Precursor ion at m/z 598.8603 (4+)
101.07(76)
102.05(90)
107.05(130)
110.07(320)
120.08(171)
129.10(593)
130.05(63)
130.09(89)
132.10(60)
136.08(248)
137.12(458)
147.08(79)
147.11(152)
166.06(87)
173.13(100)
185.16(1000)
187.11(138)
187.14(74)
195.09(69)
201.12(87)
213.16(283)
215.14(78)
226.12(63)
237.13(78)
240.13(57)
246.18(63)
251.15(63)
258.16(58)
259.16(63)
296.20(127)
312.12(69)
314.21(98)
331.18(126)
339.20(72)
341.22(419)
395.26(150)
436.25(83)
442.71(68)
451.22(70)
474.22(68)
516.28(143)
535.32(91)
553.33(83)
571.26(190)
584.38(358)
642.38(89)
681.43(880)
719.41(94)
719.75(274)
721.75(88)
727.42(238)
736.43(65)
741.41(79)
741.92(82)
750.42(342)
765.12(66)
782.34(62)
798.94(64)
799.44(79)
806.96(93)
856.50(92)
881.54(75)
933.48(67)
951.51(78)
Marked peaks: 101.07 imm Q, 102.05 imm E, 129.10 y1-H2O, 130.09 y1-NH3, 147.11 y1, 185.16 a2, 213.16 b2, 246.18 y2, 296.20 b3-H2O, 314.21 b3, 339.20 int PGLA, 341.22 y7(2+), 436.25 int PPGLA, 474.22 int TDKE, 535.32 int PPGLAV, 584.38 y6, 681.43 y7, 727.42 y20(3+), 765.12 y21(3+), 856.50 b15(2+), 881.54 y9
Proposed sequence: VITDKEKAEKLKQSLPPGLAVK
Estimated probability: 0.90
Mods: none | Precursor mass error: +0.8 ppm | Bonds covered: 8 of 21 | Protein: Large ribosomal subunit protein eL38 (RPL38, P63173) | Position in protein: 46-67 | Organism: Homo sapiens

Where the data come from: The sample derives from Homo sapiens. Conditions of this sample: material: cell lysate; method: SILAC, Q Exactive; silac pair: MCF-10A vs MCF-7. Ion dissociation was performed by HCD.